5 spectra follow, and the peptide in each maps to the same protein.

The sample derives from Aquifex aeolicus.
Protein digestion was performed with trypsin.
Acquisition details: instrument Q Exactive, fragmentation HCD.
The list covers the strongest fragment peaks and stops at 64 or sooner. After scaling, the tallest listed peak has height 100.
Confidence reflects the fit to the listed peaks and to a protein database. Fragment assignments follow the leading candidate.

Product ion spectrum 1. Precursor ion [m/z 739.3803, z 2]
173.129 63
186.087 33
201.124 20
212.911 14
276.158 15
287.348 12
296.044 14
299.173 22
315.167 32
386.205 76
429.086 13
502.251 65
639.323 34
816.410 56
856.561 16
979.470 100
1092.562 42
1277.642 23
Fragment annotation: 173.129 a2; 186.087 int NA; 201.124 b2; 276.158 y2; 299.173 int INA; 315.167 b3; 386.205 b4; 502.251 y4; 639.323 y11^2; 816.410 y7; 979.470 y8; 1092.562 y9; 1277.642 y11
Likeliest peptide: SINALYGEKPEEK (0.99)

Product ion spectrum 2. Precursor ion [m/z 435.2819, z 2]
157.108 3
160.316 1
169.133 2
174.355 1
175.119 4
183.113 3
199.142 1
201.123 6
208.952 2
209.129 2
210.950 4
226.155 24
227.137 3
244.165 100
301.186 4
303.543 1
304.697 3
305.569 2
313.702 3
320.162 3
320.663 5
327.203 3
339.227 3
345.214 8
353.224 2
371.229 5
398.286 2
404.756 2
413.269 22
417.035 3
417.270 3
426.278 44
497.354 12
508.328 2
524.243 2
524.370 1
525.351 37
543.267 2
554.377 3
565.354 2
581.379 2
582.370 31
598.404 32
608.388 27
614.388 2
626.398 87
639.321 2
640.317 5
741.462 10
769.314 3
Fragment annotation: 183.113 int VT-H2O; 199.142 int VV; 201.123 int VT; 226.155 y2-H2O; 227.137 y2-NH3; 244.165 y2; 304.697 b6-H2O^2; 313.702 b6^2; 327.203 y3-H2O; 345.214 y3; 353.224 b7-H2O^2; 371.229 int VAVT; 398.286 a4; 426.278 b4; 497.354 a5; 508.328 b5-NH3; 525.351 b5; 598.404 a6; 608.388 b6-H2O; 614.388 y6; 626.398 b6
Likeliest peptide: RVVAVTPK (0.95)

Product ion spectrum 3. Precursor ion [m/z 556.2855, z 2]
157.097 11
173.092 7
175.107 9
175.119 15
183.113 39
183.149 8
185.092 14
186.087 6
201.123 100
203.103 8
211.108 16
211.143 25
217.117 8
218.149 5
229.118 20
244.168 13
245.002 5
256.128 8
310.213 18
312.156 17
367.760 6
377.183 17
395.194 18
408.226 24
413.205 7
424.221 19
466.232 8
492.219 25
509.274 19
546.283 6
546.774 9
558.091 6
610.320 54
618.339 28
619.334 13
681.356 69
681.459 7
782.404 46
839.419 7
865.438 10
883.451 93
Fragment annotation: 173.092 int TA; 175.107 int TT-CO; 185.092 int TT-H2O; 201.123 a2; 203.103 int TT; 211.108 b2-H2O; 229.118 b2; 312.156 b3-H2O; 408.226 y4; 413.205 b4-H2O; 509.274 y5; 610.320 y6; 681.356 y7; 782.404 y8; 865.438 y9-H2O; 883.451 y9
Likeliest peptide: EVTTATTGGFK (0.99)

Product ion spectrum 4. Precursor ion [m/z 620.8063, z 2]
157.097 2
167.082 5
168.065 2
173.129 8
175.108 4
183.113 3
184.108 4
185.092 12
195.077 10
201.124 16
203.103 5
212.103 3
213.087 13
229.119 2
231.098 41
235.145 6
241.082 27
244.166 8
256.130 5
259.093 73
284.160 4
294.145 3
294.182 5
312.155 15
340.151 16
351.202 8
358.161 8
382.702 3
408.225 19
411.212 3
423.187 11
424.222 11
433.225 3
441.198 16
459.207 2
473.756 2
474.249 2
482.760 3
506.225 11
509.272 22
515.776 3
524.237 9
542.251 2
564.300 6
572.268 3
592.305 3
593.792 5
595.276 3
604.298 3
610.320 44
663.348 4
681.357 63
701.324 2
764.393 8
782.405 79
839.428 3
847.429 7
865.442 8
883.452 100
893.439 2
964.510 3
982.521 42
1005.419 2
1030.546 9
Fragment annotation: 173.129 int VT-CO; 175.108 int TT-CO; 183.113 int VT-H2O; 185.092 int TT-H2O; 201.124 int VT; 203.103 int TT; 229.119 int EV; 231.098 a2; 241.082 b2-H2O; 259.093 b2; 294.182 y2; 340.151 b3-H2O; 351.202 y3; 358.161 b3; 382.702 y8-H2O^2; 408.225 y4; 433.225 y9-H2O^2; 441.198 b4-H2O; 459.207 b4; 482.760 y10-H2O^2; 509.272 y5; 542.251 b5-H2O; 592.305 y6-H2O; 610.320 y6; 663.348 y7-H2O; 681.357 y7; 764.393 y8-H2O; 782.405 y8; 865.442 y9-H2O; 883.452 y9; 964.510 y10-H2O; 982.521 y10
Likeliest peptide: EEVTTATTGGFK (0.99)

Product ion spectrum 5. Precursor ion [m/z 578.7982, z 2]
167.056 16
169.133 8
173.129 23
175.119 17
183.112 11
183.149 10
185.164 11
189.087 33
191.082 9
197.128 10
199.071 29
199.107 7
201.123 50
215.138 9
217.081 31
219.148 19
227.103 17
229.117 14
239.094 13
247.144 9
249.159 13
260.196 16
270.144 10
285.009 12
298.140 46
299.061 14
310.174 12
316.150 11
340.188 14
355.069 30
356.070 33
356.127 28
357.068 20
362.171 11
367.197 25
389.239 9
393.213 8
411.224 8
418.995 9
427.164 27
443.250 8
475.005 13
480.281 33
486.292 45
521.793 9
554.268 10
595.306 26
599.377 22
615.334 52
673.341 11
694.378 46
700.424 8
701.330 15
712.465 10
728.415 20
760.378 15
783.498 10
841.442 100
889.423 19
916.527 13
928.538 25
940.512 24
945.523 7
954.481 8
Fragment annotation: 189.087 a2; 199.071 b2-H2O; 217.081 b2; 298.140 b3-H2O; 310.174 y2; 316.150 b3; 362.171 int FVD; 367.197 y3; 480.281 y4; 595.306 y5; 694.378 y6; 841.442 y7; 940.512 y8
Likeliest peptide: DTVFVDIGYK (0.99)

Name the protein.
Small ribosomal subunit protein bS1 (rpsA, O67462).

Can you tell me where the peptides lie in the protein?
DTVFVDIGYK (34-43), RVVAVTPK (275-282), SINALYGEKPEEK (496-508), EEVTTATTGGFK (513-524), EVTTATTGGFK (514-524).

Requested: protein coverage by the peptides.
Sequence coverage: 43/535 residues, 8%.